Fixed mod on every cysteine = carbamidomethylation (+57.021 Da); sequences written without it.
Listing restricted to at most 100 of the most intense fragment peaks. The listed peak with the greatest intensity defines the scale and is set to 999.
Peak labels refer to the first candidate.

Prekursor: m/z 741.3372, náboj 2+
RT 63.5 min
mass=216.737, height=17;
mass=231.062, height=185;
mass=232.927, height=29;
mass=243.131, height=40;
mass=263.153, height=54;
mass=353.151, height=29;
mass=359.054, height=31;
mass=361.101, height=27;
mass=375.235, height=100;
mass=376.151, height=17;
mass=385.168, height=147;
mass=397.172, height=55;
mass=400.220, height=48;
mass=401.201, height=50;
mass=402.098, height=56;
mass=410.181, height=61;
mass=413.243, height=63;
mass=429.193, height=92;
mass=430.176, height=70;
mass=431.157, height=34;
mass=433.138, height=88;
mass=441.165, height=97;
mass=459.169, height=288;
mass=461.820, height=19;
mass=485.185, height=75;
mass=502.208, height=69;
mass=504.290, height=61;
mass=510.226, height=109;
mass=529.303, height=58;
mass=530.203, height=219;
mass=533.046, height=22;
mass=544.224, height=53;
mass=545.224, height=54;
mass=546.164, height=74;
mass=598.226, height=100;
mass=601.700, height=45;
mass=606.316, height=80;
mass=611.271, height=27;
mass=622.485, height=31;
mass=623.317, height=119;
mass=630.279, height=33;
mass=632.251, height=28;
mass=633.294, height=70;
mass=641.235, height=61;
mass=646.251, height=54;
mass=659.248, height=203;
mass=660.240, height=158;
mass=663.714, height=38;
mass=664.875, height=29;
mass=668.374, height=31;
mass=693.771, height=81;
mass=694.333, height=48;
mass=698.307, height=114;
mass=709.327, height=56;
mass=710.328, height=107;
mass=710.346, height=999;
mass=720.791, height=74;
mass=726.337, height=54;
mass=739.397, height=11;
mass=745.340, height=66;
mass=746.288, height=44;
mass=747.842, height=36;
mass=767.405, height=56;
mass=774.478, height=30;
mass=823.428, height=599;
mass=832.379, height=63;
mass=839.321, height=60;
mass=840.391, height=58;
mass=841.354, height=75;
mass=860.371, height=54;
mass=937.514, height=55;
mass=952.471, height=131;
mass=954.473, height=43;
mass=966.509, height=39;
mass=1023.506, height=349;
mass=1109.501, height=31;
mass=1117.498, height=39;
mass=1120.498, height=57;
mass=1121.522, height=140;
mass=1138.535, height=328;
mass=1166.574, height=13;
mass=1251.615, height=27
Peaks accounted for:
m/z 510.226: y4
m/z 623.317: y5 +I
m/z 710.346: y6 +S
m/z 823.428: y7 +I
m/z 952.471: y8 +E
m/z 1023.506: y9 +A
m/z 1138.535: y10 +D
m/z 1251.615: y11 +I
m/z 231.062: b2 +DD
m/z 459.169: b4 +ID
m/z 530.203: b5 +A
m/z 659.248: b6 +E
m/z 1121.522: y10-NH3
m/z 441.165: b4-H2O
m/z 641.235: b6-H2O
m/z 841.354: b8-H2O
m/z 1117.498: b10-H2O
m/z 243.131: internal-EI
m/z 401.201: internal-AEIS
Proposed peptide: DDIDAEISIYDGR (confidence 0.99)
Formula: C62H96N16O26
Monoisotopic mass: 1480.6682 Da
Mass error: -5.6 ppm
Share of listed intensity explained: 54%
Bonds covered: 8 of 12
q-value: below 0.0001
Neutral mass: 1480.660 Da
Residues the ladder does not order: Y10-R13

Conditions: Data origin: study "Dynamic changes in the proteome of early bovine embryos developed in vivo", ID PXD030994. The sample was taken from Bos taurus. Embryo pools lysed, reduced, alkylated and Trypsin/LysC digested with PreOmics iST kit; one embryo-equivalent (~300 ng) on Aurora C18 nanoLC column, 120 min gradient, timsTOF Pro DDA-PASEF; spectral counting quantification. Enzyme: trypsin. Run on timsTOF Pro.